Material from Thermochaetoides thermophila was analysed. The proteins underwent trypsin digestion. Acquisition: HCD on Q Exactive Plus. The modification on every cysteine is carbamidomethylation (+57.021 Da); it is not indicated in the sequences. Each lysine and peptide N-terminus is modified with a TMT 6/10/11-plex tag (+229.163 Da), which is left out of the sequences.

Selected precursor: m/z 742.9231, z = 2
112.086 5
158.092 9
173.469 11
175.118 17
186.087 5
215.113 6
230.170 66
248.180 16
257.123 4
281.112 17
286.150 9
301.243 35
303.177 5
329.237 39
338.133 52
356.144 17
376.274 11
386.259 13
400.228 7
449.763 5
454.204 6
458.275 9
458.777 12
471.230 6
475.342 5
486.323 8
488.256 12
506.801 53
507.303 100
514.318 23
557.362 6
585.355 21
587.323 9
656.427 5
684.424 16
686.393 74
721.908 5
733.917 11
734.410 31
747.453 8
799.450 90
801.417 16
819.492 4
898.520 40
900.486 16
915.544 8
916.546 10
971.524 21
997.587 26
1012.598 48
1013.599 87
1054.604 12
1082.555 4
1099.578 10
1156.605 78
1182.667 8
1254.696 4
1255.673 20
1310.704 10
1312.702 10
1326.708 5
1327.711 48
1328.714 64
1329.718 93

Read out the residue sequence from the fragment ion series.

Precursor m/z 742.9231 at 2+ works out to 1483.832 Da neutral mass.

y ions: C-terminus first, starting mass water plus a proton (19.018):
y1 175.118: +156.100 = R
y ion 303.177: +128.059 = maybe Q, or A + G; order not shown
y ion 488.256: +185.079 = maybe A + N, or G + Q; order not shown
y ion 587.323: +99.067 = V
y ion 686.393: +99.070 = V
y ion 801.417: +115.024 = D
y ion 900.486: +99.069 = V
y ion 971.524: +71.038 = A
y ion 1099.578: +128.054 = Q
y ion 1156.605: +57.027 = G
End of the y ladder to MH+: 328.23 = V with the terminal +229.16

From a start of one proton (1.007), the b ions read from the N-terminal end:
b1 329.237: +328.230 = V with the terminal +229.16
b2 386.259: +57.022 = G
b3 514.318: +128.059 = Q
b4 585.355: +71.037 = A
b5 684.424: +99.069 = V
b6 799.450: +115.026 = D
b7 898.520: +99.070 = V
b8 997.587: +99.067 = V
b9 1054.604: +57.017 = G
b10 1182.667: +128.063 = Q
From the last b ion up to MH+ less water: 284.16 = maybe Q + R; order not shown

The steps fix VGQAVDVVGQ<gap 128.059>R, where a mass stands for residues that they leave open.

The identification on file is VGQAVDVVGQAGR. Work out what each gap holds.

The gap of 128.059 is AG, calculated 128.059.
Calculated mass 1483.831 Da; observed 1483.832 Da.

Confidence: confident, 99%
Fragment assignments: {"175.118": "y1", "303.177": "y3", "488.256": "y5", "587.323": "y6", "686.393": "y7", "801.417": "y8", "900.486": "y9", "971.524": "y10", "1099.578": "y11", "1156.605": "y12", "329.237": "b1", "386.259": "b2", "514.318": "b3", "585.355": "b4", "684.424": "b5", "799.450": "b6", "898.520": "b7", "997.587": "b8", "1054.604": "b9", "1182.667": "b10", "158.092": "y1-NH3", "215.113": "y2-NH3", "286.150": "y3-NH3", "471.230": "y5-NH3", "1082.555": "y11-NH3", "301.243": "a1", "486.323": "a3", "557.362": "a4", "656.427": "a5", "733.917": "p-H2O^2", "734.410": "p-NH3^2", "186.087": "int GQ", "257.123": "int GQA", "112.086": "immonium R-NH3", "230.170": "tag ion"}